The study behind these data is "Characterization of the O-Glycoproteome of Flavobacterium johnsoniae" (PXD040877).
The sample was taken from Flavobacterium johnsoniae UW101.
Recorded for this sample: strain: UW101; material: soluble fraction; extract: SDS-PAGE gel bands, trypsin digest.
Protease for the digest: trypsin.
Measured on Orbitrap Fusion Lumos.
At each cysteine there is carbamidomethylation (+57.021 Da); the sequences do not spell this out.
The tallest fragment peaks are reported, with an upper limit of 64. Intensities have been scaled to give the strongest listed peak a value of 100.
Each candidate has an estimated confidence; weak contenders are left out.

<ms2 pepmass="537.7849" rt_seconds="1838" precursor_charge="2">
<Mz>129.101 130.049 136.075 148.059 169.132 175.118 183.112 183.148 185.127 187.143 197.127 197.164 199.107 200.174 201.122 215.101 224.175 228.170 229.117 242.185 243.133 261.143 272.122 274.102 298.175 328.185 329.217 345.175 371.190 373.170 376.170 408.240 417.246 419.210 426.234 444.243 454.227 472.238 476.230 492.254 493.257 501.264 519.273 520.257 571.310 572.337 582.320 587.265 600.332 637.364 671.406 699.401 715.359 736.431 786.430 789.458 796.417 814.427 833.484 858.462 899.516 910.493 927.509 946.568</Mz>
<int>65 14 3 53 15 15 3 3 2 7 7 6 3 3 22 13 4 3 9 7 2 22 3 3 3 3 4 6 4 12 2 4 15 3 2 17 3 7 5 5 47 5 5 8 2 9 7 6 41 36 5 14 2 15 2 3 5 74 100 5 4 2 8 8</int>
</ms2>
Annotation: 148.059 [y1 +E] | 261.143 [y2 +L] | 376.170 [y3 +D] | 228.170 [b2 +KV] | 329.217 [b3 +T] | 444.243 [b4 +D] | 501.264 [b5 +G] | 600.332 [b6 +V] | 699.401 [b7 +V] | 814.427 [b8 +D] | 927.509 [b9 +L] | 130.049 [y1-18] | 243.133 [y2-18] | 426.234 [b4-18] | 582.320 [b6-18] | 796.417 [b8-18] | 200.174 [a2] | 572.337 [a6] | 671.406 [a7] | 786.430 [a8] | 899.516 [a9] | 272.122 [int DGV] | 274.102 [int TDG] | 328.185 [int VDL] | 371.190 [int DGVV] | 373.170 [int VTDG]
Putative peptide: KVTDGVVDLE
Confidence: very strong, 99%
Mods: none | Chemical formula: C46H79N11O18 | Cleavages seen: 8 of 9 | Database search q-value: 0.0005 | Taxon: Flavobacterium johnsoniae | Observed mass: 1073.555 Da | Peptide ends: one end was not made by the enzyme | Order not fixed by the main ion series: K1-V2